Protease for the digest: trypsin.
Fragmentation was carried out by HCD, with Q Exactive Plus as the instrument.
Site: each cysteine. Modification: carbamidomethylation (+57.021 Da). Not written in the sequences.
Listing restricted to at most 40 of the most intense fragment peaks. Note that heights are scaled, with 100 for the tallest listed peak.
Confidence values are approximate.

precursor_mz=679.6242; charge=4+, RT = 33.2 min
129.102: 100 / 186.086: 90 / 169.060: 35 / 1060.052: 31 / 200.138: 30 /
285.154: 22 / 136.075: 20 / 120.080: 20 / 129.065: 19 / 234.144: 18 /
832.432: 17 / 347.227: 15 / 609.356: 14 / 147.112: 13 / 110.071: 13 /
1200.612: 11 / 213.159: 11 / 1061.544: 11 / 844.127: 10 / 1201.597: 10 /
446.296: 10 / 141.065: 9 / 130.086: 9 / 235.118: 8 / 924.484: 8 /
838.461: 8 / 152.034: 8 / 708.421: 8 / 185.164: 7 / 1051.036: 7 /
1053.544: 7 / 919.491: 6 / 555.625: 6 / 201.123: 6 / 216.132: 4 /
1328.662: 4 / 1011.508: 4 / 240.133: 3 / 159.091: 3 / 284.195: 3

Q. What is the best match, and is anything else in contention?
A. GQVLAKPGSITPHTKFESEVYVLSK [confident, 99%]

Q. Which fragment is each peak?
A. 110.07 = Imm-H, 120.08 = Imm-F, 129.10 = y1-H2O, 130.09 = y1-NH3, 136.08 = Imm-Y, 147.11 = y1, 169.06 = b2-NH3, 185.16 = int VL-CO, 186.09 = b2, 200.14 = int AK, 201.12 = int SI, 213.16 = int VL, 216.13 = y2-H2O, 234.14 = y2, 235.12 = int PH, 284.20 = int VLA, 285.15 = b3, 347.23 = y3, 446.30 = y4, 609.36 = y5, 708.42 = y6, 832.43 = y14^2, 844.13 = y23^3, 1051.04 = y19-H2O^2, 1053.54 = y9, 1060.05 = y19^2, 1200.61 = y10

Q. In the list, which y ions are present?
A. y1, y2, y3, y4, y5, y6, y9, y10, y14, y19 and y23.

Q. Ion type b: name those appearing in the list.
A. b2 and b3.